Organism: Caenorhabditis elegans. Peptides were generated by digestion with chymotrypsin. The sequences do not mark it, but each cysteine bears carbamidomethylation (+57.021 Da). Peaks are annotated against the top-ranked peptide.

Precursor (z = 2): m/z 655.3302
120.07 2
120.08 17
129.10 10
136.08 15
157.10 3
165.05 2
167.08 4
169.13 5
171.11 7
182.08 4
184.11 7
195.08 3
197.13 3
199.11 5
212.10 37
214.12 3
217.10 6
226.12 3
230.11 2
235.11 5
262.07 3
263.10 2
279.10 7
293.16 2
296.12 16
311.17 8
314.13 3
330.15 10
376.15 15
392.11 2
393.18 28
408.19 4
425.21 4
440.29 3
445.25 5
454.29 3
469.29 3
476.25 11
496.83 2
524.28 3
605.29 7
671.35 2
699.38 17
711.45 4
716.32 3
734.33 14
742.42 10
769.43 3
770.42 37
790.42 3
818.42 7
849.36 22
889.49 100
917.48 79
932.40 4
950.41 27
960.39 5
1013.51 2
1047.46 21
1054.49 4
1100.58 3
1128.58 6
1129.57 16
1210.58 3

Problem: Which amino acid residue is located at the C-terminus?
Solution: Tyrosine, written Y.

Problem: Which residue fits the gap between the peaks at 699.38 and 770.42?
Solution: The residue mass of alanine (A) is 71.04, which matches the gap of 71.04.

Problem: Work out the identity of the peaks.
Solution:
182.08  y1
296.12  y2
393.18  y3
1054.49  y9
1210.58  y11
157.10  b2
469.29  b5
699.38  b7
770.42  b8
917.48  b9
1128.58  b11
279.10  y2-17
376.15  y3-17
129.10  a2
742.42  a8
889.49  a9
1100.58  a11
214.12  int(GVG)
120.08  immonium F
136.08  immonium Y

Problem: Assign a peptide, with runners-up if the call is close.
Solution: VGVGRTEAFPNY (secure)

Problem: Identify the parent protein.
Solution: Cytochrome b-c1 complex subunit 1, mitochondrial (ucr-1, P98080), residues 448 to 459.